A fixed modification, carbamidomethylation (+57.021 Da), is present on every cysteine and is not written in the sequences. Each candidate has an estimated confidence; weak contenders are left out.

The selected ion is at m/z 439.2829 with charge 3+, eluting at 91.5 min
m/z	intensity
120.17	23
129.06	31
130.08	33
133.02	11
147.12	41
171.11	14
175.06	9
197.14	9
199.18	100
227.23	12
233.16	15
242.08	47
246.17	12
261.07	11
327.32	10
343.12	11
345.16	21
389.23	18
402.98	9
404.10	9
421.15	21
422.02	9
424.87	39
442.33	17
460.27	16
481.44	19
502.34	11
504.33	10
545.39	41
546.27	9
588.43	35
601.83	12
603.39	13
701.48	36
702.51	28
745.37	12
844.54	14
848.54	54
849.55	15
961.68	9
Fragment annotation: {"147.12": "y1", "246.17": "y2", "345.16": "y3", "460.27": "y4", "588.43": "y5", "701.48": "y6", "848.54": "y7", "424.87": "y7(2+)", "961.68": "y8", "481.44": "y8(2+)", "545.39": "y10(2+)", "601.83": "y11(2+)", "227.23": "b2", "129.06": "y1-H2O", "130.08": "y1-NH3", "442.33": "y4-H2O", "199.18": "a2", "327.32": "y3-H2O or a4", "120.17": "Imm-F", "849.55": "y7 isotope"}
Best hit: LLGAIFLKDVVK
Estimated probability: 99%
Competing matches: none
Neutral mass: 1314.827 Da | Order taken from the database: G3-A4

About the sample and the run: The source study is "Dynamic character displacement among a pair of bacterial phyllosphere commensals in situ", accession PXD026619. Species in the dataset: Rhizobium sp. Leaf68 and Sphingomonas sp. Leaf257. Proteolysis was carried out with trypsin. Spectra from Orbitrap Fusion, fragmentation method HCD. Fragment tolerance: 0.5 m/z.